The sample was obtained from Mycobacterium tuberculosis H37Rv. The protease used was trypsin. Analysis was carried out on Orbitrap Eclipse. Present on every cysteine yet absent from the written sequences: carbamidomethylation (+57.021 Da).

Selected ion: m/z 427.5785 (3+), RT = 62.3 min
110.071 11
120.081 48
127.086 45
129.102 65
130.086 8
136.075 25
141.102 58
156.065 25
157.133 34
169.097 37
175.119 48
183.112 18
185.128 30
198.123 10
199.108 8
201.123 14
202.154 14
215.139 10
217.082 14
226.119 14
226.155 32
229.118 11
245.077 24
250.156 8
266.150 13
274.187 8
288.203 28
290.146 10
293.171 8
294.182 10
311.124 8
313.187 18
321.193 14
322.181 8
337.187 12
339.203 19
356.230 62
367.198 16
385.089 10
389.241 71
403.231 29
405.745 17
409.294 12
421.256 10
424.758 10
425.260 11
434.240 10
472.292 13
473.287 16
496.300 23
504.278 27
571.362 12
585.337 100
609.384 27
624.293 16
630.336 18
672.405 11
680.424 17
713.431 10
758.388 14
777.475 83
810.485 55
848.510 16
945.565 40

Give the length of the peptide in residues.
It has 11 residues.

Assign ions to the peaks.
* 175.119 = y1 +R
* 288.203 = y2 +I
* 585.337 = y5 +PAE
* 293.171 = y5++
* 713.431 = y6 +K
* 810.485 = y7 +P
* 405.745 = y7++
* 229.118 = b2 +LD
* 201.123 = a2

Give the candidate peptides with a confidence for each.
LDELPKPAEIR (firm)

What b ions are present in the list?
b2.

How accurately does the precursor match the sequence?
Theoretical m/z 427.5785; mass error +0.1 ppm.